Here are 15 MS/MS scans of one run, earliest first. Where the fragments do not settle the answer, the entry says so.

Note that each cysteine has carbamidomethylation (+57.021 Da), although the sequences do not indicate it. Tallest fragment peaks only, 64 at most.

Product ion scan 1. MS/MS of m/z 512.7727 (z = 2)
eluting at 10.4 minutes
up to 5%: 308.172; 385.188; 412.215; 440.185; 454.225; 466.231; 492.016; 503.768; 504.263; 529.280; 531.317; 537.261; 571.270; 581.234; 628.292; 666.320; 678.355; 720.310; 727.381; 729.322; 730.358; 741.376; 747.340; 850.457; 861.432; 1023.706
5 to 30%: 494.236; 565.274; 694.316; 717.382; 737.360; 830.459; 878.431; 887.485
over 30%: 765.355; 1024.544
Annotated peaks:
531.317	y(5)
717.382	y(7) +GE
830.459	y(8) +L
887.485	y(9) +G
308.172	b(3) +HGL
494.236	b(5) +GE
565.274	b(6) +A
694.316	b(7) +E
765.355	b(8) +A
878.431	b(9) +L
747.340	b(8)-H2O
666.320	a(7)
737.360	a(8)
503.768	p-H2O 2+
504.263	p-NH3 2+
1024.544	p
Call: HGLGEAEALK - 0.99
Modified residues: none; Elemental formula: C44H73N13O15; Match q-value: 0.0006; Neutral mass: 1023.531 Da

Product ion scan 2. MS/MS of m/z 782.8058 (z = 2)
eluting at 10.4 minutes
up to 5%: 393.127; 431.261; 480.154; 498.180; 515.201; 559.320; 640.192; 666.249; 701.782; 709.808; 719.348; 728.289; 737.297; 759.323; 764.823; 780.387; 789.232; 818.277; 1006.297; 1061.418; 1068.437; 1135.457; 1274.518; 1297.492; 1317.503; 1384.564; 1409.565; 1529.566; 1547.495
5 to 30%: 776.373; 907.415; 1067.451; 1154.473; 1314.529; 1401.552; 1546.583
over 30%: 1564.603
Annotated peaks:
431.261	y(4)
559.320	y(5) +Q
719.348	y(6) +C
776.373	y(7) +G
907.415	y(8) +M
1067.451	y(9) +C
1154.473	y(10) +S
1314.529	y(11) +C
1401.552	y(12) +S
789.232	b(6)
1006.297	b(8) +GC
1297.492	y(11)-NH3
393.127	b(3)-H2O
480.154	b(4)-H2O
640.192	b(5)-H2O
1564.603	p
Call: YSCSCMGCQNVAK - 0.99
Modified residues: only the fixed ones; Elemental formula: C60H97N19O22S4; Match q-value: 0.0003; Neutral mass: 1563.597 Da

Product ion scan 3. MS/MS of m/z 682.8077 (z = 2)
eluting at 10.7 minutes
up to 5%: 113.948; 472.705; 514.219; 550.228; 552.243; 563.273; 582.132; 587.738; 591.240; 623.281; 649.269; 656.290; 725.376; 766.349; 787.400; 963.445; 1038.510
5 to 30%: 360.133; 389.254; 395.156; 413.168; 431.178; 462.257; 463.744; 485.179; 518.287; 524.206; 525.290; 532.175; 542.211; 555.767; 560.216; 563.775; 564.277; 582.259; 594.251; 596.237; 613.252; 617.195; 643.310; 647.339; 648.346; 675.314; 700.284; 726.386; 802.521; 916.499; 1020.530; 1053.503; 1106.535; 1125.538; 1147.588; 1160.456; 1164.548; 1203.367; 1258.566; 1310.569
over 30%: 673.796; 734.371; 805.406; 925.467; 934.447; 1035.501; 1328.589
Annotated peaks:
389.254	y(3) +TIR
518.287	y(4) +E
647.339	y(5) +E
734.371	y(6) +S
805.406	y(7) +A
934.447	y(8) +E
1035.501	y(9) +T
1164.548	y(10) +E
431.178	b(4)
560.216	b(5) +E
787.400	y(7)-H2O
413.168	b(4)-H2O
542.211	b(5)-H2O
613.252	b(6)-H2O
700.284	b(7)-H2O
673.796	p-H2O 2+
Call: EAETEASEETIR - 0.99
Modified residues: none; Elemental formula: C54H89N15O26; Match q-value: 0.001; Neutral mass: 1363.601 Da

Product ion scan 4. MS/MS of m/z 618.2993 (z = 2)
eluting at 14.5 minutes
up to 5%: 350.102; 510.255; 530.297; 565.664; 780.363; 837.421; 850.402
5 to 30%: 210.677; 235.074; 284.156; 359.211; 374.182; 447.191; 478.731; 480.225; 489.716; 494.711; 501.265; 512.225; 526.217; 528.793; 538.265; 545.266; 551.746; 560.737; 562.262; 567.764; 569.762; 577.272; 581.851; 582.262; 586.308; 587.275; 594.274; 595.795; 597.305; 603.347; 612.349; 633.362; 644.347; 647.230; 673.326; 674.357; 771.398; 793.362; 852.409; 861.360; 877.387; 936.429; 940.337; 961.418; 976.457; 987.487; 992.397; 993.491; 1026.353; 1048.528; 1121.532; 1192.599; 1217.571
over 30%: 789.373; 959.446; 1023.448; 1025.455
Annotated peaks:
674.357	y(6)
789.373	y(7) +D
1023.448	y(9) +SM(ox)
512.225	y(9) 2+
562.262	b(5)
877.387	b(8) +LSD
959.446	y(9)-CH4SO
480.225	y(9)-CH4SO 2+
586.308	p-CH4SO 2+
350.102	SM(ox)D internal
Call: LVSM(ox)DLSDPSR - 0.90
Modified residues: oxidation on M4; Elemental formula: C50H86N14O20S; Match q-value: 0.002; Neutral mass: 1234.584 Da

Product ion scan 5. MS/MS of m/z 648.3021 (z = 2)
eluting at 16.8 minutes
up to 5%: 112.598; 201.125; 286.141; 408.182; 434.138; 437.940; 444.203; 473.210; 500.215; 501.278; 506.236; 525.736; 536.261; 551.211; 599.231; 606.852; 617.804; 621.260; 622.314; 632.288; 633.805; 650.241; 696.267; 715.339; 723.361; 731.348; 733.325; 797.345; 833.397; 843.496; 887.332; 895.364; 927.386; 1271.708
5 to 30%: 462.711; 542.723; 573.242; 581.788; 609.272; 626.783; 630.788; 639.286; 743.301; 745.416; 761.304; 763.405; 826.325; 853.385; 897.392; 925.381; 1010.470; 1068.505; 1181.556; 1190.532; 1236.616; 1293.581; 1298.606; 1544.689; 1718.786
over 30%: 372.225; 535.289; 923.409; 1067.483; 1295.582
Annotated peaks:
372.225	y(3) +PQK
535.289	y(4) +Y
763.405	y(6) +EV
1010.470	y(8) +SC
1067.483	y(9) +G
286.141	b(3) +DLG
761.304	b(7)
525.736	y(9)-NH3 2+
581.788	y(10)-H2O 2+
743.301	b(7)-H2O
201.125	a(2)
733.325	a(7)
434.138	GSCE internal
Call: DLGSCEVYPQK - 0.95
Modified residues: only the fixed ones; Elemental formula: C55H86N14O20S; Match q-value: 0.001; Neutral mass: 1294.590 Da

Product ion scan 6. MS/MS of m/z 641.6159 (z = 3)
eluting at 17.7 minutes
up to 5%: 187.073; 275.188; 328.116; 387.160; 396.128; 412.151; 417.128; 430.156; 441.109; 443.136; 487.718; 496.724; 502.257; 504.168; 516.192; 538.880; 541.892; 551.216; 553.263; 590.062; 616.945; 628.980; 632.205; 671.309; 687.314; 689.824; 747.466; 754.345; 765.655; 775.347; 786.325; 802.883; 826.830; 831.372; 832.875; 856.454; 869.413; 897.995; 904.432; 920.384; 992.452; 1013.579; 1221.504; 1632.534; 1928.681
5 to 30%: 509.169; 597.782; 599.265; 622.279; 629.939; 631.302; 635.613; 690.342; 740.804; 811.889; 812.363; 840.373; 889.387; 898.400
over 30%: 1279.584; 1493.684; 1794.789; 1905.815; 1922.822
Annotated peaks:
754.345	y(6)
992.452	y(8) +HT
496.724	y(8) 2+
553.263	y(9) 2+ +L
1279.584	y(11) +SS
689.824	y(12) 2+ +V
1493.684	y(13) +D
840.373	y(15) 2+ +GE
1794.789	y(16) +D
430.156	b(5)
487.718	y(8)-H2O 2+
631.302	y(11)-H2O 2+
831.372	y(15)-H2O 2+
889.387	y(16)-NH3 2+
412.151	b(5)-H2O
635.613	p-H2O 3+
1922.822	p
187.073	AD internal
Call: GADGEDVSSLHTYSDDVR - 0.90
Modified residues: none; Elemental formula: C78H119N23O34; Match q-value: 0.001; Neutral mass: 1921.826 Da

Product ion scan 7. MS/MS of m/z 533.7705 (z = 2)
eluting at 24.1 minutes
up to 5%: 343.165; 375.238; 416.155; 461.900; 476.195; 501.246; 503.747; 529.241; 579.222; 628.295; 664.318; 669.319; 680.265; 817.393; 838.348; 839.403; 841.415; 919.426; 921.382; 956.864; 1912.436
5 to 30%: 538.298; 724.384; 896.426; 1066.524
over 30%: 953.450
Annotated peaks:
375.238	y(3) +TVR
538.298	y(4) +Y
724.384	y(5) +W
839.403	y(6) +D
896.426	y(7) +G
953.450	y(8) +G
343.165	b(4)
529.241	b(5) +W
501.246	a(5)
416.155	GGDW internal
Call: IGGDWYTVR - 0.99
Modified residues: none; Elemental formula: C49H71N13O14; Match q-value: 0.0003; Neutral mass: 1065.526 Da

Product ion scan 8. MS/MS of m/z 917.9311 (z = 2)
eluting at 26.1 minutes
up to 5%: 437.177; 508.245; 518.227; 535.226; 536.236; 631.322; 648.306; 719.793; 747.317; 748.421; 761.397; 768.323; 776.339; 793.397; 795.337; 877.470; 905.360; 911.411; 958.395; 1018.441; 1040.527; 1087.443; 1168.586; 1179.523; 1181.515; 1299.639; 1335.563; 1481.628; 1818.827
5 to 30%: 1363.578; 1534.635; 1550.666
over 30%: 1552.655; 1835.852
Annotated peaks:
748.421	y(7)
877.470	y(8) +E
1040.527	y(9) +Y
1168.586	y(10) +Q
1299.639	y(11) +M
536.236	b(5)
795.337	b(7) +MQ
958.395	b(8) +Y
1087.443	b(9) +E
518.227	b(5)-H2O
508.245	a(5)
Call: SYGEVMQYETSVQVSK - 0.90
Modified residues: none; Elemental formula: C79H123N19O29S; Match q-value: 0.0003; Neutral mass: 1833.848 Da

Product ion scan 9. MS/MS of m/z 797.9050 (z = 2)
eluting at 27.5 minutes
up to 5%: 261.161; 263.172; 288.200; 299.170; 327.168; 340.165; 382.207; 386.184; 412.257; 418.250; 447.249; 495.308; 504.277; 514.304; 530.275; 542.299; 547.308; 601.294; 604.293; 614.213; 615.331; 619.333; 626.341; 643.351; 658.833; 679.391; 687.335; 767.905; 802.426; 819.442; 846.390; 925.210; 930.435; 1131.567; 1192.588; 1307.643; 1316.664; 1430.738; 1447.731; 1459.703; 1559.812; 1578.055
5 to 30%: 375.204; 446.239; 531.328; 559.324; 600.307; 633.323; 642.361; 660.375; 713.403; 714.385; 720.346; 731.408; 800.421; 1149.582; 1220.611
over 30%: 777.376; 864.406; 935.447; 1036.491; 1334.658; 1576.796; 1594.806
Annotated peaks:
288.200	y(2) +IR
504.277	y(4) +TD
633.323	y(5) +E
720.346	y(6) +S
777.376	y(7) +G
864.406	y(8) +S
935.447	y(9) +A
1036.491	y(10) +T
1149.582	y(11) +L
1220.611	y(12) +A
1334.658	y(13) +N
1447.731	y(14) +I
261.161	b(2) +FI
375.204	b(3) +N
446.239	b(4) +A
559.324	b(5) +L
660.375	b(6) +T
731.408	b(7) +A
1192.588	b(12)
846.390	y(8)-H2O
1131.567	y(11)-H2O
1316.664	y(13)-H2O
658.833	y(13)-H2O 2+
542.299	b(5)-NH3
642.361	b(6)-H2O
643.351	b(6)-NH3
713.403	b(7)-H2O
714.385	b(7)-NH3
800.421	b(8)-H2O
531.328	a(5)
1594.806	p
299.170	INA internal
412.257	INAL internal
Call: FINALTASGSETDIR - 0.99
Modified residues: none; Elemental formula: C68H111N19O25; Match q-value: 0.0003; Neutral mass: 1593.795 Da

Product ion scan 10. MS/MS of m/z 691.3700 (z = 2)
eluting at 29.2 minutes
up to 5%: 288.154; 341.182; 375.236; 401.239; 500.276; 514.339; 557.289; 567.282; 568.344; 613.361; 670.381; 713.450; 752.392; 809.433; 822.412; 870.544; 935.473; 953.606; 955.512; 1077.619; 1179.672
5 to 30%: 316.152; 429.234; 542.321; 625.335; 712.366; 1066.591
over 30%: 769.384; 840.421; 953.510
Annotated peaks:
375.236	y(3) +SIR
625.335	y(5) +SY
712.366	y(6) +S
769.384	y(7) +G
840.421	y(8) +A
953.510	y(9) +I
1066.591	y(10) +L
1179.672	y(11) +I
316.152	b(3) +SDI
429.234	b(4) +L
542.321	b(5) +I
613.361	b(6) +A
670.381	b(7) +G
822.412	y(8)-H2O
288.154	a(3)
401.239	a(4)
Call: SDILIAGSSYSIR - 0.99
Modified residues: none; Elemental formula: C60H100N16O21; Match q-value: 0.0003; Neutral mass: 1380.725 Da

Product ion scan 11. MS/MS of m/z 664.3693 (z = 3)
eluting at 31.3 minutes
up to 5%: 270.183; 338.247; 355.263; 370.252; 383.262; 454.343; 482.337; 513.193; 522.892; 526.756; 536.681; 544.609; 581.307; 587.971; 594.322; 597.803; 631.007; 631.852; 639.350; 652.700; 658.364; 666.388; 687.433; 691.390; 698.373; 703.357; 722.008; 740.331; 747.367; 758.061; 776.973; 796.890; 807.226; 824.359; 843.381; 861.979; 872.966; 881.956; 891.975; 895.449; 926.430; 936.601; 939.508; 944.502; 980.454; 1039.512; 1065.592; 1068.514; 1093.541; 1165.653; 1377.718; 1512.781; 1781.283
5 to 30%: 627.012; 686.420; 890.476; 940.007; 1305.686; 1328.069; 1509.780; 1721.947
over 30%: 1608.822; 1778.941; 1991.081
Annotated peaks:
686.420	y(6)
1165.653	y(10)
1509.780	y(13) +DQT
1608.822	y(14) +V
1721.947	y(15) +L
1778.941	y(16) +G
939.508	y(17) 2+ +V
270.183	b(3) +LVG
383.262	b(4) +L
482.337	b(5) +V
1305.686	b(12)
1377.718	y(12)-NH3
454.343	a(5)
658.364	p-H2O 3+
Call: LVGLVDQTDNHIPTLTVR - 0.90
Modified residues: none; Elemental formula: C87H147N25O28; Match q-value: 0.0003; Neutral mass: 1990.086 Da

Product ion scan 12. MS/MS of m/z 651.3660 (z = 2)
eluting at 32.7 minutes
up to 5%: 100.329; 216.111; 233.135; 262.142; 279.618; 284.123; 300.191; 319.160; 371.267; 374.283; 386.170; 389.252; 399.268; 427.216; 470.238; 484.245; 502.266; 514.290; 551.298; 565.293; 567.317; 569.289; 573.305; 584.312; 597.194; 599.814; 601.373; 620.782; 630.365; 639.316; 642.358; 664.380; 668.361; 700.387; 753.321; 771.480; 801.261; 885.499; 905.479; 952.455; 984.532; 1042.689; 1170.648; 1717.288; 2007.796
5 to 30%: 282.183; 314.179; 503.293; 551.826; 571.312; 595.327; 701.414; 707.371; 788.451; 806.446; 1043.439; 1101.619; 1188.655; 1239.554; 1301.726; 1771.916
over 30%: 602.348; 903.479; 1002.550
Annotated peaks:
262.142	y(2) +DK
319.160	y(3) +G
602.348	y(6) +VAL
701.414	y(7) +V
788.451	y(8) +S
903.479	y(9) +D
1002.550	y(10) +V
1101.619	y(11) +V
1188.655	y(12) +S
300.191	b(3) +LSV
399.268	b(4) +V
514.290	b(5) +D
700.387	b(7) +SV
984.532	y(10)-H2O
1170.648	y(12)-H2O
282.183	b(3)-H2O
371.267	a(4)
642.358	p-H2O 2+
1301.726	p
Call: LSVVDSVVALGDK - 0.99
Modified residues: none; Elemental formula: C57H100N14O20; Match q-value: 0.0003; Neutral mass: 1300.717 Da

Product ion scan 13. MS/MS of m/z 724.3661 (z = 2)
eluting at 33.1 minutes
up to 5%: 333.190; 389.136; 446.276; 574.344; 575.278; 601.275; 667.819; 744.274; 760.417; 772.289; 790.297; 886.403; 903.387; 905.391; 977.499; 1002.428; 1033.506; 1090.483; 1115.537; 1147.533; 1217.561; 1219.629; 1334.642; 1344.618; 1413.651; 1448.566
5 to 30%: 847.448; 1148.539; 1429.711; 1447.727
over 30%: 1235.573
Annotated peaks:
333.190	y(2) +WK
446.276	y(3) +L
574.344	y(4) +Q
760.417	y(5) +W
847.448	y(6) +S
1033.506	y(8) +GE
1148.539	y(9) +D
1235.573	y(10) +S
1334.642	y(11) +V
667.819	y(11) 2+
601.275	b(6)
1115.537	b(10)
1217.561	y(10)-H2O
1447.727	p
Call: LVSDGESWQLWK - 0.99
Modified residues: none; Elemental formula: C67H98N16O20; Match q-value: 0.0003; Neutral mass: 1446.718 Da

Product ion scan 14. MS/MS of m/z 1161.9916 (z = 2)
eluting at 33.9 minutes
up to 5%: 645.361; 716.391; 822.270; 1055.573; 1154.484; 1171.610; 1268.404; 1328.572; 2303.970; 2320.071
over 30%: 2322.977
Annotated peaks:
645.361	y(5)
716.391	y(6) +A
1055.573	y(9) +PEL
822.270	b(7)
1268.404	b(11)
2322.977	p
Call: DCIDCASDSEDPELAEDILR - 0.60; none of these - 0.40
Neutral mass: 2321.969 Da

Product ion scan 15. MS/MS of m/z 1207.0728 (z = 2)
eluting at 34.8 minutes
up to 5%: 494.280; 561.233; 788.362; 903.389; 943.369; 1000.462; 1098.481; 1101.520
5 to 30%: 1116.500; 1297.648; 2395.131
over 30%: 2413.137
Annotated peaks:
494.280	y(4)
1000.462	y(8)
1101.520	y(9) +T
1297.648	y(11) +PV
561.233	b(5)
788.362	b(7) +NL
903.389	b(8) +D
1116.500	b(11) +GGV
943.369	b(9)-NH3
1098.481	b(11)-H2O
2413.137	p
Call: SIECANLDGGVPVTYLDDYGVR - 0.90
Modified residues: only the fixed ones; Elemental formula: C104H161N27O37S; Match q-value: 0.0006; Neutral mass: 2412.131 Da

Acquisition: Source species: Phytophthora nicotianae. The study asks which membrane proteins of Phytophthora parasitica zoospores could mediate environmental sensing, and whether they are polarized between flagella and cell body. Flagella and cell bodies were separated by vortexing, enriched for membrane proteins, gel-fractionated into bands and analysed by label-free LC-MS/MS in four biological replicates per fraction. Sample details: material: zoospore cell body membrane fraction; time: zoospore stage; medium: V8 liquid medium, then 2% water agar for 7 days, zoospores released in water; extract: membrane-enriched (Mem-PER), SDS-PAGE gel band in-gel tryptic digest. enzyme=trypsin. Tandem mass spectra were obtained on timsTOF Pro.